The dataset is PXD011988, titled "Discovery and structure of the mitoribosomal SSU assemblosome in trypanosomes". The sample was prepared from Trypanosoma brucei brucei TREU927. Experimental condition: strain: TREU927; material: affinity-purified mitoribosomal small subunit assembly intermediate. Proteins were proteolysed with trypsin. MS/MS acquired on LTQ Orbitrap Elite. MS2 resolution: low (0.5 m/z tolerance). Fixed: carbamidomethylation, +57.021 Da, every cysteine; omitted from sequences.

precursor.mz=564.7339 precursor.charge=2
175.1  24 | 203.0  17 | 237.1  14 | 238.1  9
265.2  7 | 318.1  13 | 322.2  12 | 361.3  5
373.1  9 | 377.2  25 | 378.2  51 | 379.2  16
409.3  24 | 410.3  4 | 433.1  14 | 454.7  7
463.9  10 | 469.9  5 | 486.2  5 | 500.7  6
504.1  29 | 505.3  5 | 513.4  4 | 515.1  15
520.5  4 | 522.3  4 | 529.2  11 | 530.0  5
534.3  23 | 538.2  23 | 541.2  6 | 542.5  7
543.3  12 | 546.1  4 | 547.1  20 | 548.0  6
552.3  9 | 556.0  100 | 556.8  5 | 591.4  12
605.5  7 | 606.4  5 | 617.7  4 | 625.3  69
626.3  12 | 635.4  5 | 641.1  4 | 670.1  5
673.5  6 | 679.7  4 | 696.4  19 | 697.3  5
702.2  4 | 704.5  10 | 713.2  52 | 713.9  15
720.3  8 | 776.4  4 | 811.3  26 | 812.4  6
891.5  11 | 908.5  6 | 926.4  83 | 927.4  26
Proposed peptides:
  AMDDASESFR (secure)
Mods: none
Bonds covered: 8 of 9
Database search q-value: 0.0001
Neutral mass: 1127.453 Da
Order not fixed by the main ion series: F9-R10
Peak labels:
322.2  y2
409.3  y3
538.2  y4
625.3  y5
696.4  y6
811.3  y7
926.4  y8
463.9  y8++
529.2  y9++
203.0  b2
318.1  b3
433.1  b4
504.1  b5
720.3  b7
486.2  b5-H2O
702.2  b7-H2O
175.1  y1 or a2
556.0  prec-H2O++
410.3  y3 M+1
505.3  b5 M+1
626.3  y5 M+1
697.3  y6 M+1
812.4  y7 M+1
927.4  y8 M+1